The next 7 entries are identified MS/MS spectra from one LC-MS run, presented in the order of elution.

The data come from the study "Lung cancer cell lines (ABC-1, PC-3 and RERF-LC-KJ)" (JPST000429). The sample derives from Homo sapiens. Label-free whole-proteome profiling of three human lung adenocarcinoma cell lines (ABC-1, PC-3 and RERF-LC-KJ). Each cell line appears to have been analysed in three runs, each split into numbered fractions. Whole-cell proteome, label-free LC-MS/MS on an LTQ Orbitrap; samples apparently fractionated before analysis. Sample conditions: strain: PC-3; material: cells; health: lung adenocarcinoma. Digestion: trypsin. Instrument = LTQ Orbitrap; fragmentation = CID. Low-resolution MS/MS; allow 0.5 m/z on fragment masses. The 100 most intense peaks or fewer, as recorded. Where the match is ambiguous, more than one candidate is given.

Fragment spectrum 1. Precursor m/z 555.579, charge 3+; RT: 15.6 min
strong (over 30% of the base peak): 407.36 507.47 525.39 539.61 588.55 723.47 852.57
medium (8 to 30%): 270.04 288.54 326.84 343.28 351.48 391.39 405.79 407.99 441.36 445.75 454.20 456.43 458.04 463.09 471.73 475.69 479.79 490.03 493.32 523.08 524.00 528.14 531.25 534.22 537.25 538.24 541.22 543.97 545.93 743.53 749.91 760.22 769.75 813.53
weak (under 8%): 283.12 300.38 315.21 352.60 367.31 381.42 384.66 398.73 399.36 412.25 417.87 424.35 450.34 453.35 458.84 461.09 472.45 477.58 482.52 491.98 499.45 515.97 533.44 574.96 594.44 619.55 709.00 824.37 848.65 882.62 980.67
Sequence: M[+15.9949]GKPSAPQEAEDNM[+15.9949]K - high, 99%
PTMs: oxidation on M1 and oxidation on M14; Monoisotopic mass: 1663.7182 Da; Precursor neutral mass: 1663.715 Da; Order not fixed by the main ion series: M1-S5, E11-M14
Explained peaks: 326.84 y5++ | 723.47 y6 | 852.57 y7 | 980.67 y8 | 539.61 y9++ | 574.96 y10++ | 588.55 b6 | 343.28 b7++ | 813.53 b8 | 407.36 b8++ | 507.47 b10++ | 760.22 b14++ | 391.39 y3-NH3 | 463.09 b9-H2O++

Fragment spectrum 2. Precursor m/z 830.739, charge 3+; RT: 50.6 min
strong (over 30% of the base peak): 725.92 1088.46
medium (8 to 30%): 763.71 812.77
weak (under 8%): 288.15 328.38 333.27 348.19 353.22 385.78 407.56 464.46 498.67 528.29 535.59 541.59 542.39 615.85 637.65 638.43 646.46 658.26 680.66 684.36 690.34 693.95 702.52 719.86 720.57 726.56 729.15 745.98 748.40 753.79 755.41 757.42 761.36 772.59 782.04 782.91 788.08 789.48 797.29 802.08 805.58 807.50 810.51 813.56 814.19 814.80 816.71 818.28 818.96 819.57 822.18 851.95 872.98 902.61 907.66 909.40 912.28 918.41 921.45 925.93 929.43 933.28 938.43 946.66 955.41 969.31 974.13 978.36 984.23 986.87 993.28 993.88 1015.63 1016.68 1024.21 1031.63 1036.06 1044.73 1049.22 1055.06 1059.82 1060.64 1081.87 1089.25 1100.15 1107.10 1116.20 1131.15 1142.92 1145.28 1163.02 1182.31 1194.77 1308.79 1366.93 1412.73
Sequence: TTLPQDC[+71.0371]SNPAPLSSPLNGVHDR - fairly high, 90%
Precursor neutral mass: 2489.195 Da
Explained peaks: 810.51 y7 | 907.66 y8 | 646.46 y12++ | 918.41 y17++ | 1088.46 y20++ | 725.92 y20+++ | 763.71 y21+++

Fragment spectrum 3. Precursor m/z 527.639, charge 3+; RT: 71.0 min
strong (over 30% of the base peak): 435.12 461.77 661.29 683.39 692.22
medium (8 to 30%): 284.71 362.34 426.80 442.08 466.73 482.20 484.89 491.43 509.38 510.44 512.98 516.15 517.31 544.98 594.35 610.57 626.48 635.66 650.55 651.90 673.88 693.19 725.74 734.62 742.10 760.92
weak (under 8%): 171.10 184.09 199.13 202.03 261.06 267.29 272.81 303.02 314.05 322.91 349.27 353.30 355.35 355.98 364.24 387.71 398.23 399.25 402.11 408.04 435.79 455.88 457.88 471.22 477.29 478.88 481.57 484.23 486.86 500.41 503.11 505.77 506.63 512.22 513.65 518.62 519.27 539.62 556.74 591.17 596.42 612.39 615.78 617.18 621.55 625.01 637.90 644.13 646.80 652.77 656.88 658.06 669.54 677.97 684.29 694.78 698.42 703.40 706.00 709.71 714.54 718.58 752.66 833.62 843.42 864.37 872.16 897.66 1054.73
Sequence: GLNGGITPLNSISPLK - fairly high, 85%
PTMs: none; Monoisotopic mass: 1579.8934 Da; Precursor neutral mass: 1579.895 Da; Order not fixed by the main ion series: G1-L2, N3-I6, P8-S11, I12-P14, L15-K16
Explained peaks: 484.89 y9++ | 171.10 b2 | 512.22 b6 | 512.98 b11++ | 661.29 b14++ | 626.48 y6-H2O

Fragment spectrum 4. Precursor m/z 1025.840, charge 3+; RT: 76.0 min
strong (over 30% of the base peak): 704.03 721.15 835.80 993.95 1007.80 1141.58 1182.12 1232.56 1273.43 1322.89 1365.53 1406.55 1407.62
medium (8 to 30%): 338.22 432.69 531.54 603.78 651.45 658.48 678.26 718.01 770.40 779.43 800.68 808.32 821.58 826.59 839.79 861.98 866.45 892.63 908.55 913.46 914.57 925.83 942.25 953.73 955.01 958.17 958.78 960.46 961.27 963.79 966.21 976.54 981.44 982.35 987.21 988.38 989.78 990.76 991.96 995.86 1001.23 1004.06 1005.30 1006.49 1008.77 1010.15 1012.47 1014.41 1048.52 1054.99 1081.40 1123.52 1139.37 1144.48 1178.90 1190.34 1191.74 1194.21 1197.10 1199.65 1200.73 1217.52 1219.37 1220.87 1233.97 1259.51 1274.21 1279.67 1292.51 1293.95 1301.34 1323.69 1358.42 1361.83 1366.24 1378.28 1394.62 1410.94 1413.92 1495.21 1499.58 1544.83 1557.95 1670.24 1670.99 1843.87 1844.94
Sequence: LSHLDYDITLQEAGLC[+71.0371]PQETVFVQER - fairly high, 90%
Precursor neutral mass: 3074.498 Da
Explained peaks: 531.54 y4 | 678.26 y5 | 1007.80 y8 | 1232.56 y10 | 1406.55 y11 | 704.03 y11++ | 338.22 b3 | 835.80 b15++ | 1843.87 b16 | 1199.65 b21++ | 1273.43 b22++ | 1322.89 b23++ | 826.59 b15-H2O++ or b7-H2O | 1008.77 y8 13C | 1407.62 y11 13C | 1844.94 b16 13C

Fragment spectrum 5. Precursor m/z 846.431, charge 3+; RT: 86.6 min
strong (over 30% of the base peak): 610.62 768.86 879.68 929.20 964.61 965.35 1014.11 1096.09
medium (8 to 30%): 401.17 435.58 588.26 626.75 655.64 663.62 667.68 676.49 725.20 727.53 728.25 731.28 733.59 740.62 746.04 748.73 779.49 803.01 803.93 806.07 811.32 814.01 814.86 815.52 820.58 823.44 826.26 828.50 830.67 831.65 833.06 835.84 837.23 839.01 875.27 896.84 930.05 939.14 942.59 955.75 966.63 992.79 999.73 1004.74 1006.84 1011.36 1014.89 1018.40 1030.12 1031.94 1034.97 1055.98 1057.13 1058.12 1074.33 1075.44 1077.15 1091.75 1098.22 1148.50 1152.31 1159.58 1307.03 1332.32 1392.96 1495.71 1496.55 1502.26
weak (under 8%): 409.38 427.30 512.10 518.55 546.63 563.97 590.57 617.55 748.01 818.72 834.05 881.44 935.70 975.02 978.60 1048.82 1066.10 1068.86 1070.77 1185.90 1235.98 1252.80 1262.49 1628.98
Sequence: SFIYVAVM[+15.9949]NYLPTLEFSHPHR - fairly high, 90%
PTMs: oxidation on M8; Monoisotopic mass: 2536.2573 Da; Precursor neutral mass: 2536.271 Da; Order not fixed by the main ion series: S1-F2, I3-Y4, V7-Y10, P12-L14, E15-H18, P19-R21
Explained peaks: 409.38 y3 | 610.62 y10++ | 667.68 y11++ | 929.20 y15++ | 964.61 y16++ | 1014.11 y17++ | 1152.31 y19++ | 768.86 y19+++ | 1628.98 b14 | 814.86 b14++ | 806.07 y13++ or b14-H2O++ | 879.68 b15++ or y14++

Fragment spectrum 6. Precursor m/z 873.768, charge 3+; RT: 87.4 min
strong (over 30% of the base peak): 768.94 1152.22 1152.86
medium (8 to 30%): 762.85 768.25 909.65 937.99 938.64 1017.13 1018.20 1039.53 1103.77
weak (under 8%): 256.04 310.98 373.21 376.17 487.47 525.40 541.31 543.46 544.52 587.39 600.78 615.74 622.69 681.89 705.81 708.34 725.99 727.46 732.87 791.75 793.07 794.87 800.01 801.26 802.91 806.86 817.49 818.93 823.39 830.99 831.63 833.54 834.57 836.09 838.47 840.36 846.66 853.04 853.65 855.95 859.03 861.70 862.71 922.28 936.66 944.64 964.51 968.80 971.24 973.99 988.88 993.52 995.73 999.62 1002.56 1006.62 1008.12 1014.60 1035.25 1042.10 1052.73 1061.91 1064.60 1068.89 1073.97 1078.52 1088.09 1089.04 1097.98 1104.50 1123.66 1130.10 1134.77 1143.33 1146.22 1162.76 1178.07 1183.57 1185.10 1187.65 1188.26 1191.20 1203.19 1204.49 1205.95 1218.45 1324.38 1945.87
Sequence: ISQLFRGSGTGTTGSSGAGGPGTPGGAQR - high, 99%
PTMs: none; Monoisotopic mass: 2618.2797 Da; Precursor neutral mass: 2618.282 Da; Order not fixed by the main ion series: I1-Q3, L4-R6, S8-G11, T12-S15, G17-A18, P21-R29
Explained peaks: 840.36 y9 | 909.65 y22++ | 937.99 y23++ | 1146.22 y26++ | 1104.50 b11 | 725.99 b15++ | 768.94 b16++ | 833.54 b18++ | 823.39 y9-NH3 | 1064.60 y13-H2O | 727.46 b6-H2O | 1187.65 b12-H2O

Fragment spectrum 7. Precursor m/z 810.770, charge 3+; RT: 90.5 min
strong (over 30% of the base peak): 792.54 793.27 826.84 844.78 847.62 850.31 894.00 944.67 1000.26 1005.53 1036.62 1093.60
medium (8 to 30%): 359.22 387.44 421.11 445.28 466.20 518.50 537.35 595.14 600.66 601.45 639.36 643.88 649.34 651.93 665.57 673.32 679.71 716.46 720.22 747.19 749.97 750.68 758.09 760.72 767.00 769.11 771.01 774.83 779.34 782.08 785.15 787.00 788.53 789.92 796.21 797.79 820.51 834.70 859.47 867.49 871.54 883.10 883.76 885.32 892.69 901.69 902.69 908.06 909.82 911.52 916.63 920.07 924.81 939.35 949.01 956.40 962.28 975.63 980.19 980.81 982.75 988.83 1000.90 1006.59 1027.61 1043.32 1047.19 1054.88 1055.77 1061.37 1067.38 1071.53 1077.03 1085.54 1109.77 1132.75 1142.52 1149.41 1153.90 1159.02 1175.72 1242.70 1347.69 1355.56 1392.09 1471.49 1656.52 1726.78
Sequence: NMLLQNPQLAYALLQAQVVM[+15.9949]R - fairly high, 90%
PTMs: oxidation on M20; Monoisotopic mass: 2429.2923 Da; Precursor neutral mass: 2429.288 Da; Order not fixed by the main ion series: Q5-Q8, L9-Y11, A12-L14, Q15-V18, V19-R21
Explained peaks: 421.11 y3 | 980.19 y17++ | 1036.62 y18++ | 1093.60 y19++ | 1159.02 y20++ | 359.22 b3 | 939.35 b8 | 643.88 b11++ | 792.54 b14++ | 1005.53 b18++ | 793.27 b7-H2O | 847.62 y7 or b15-H2O++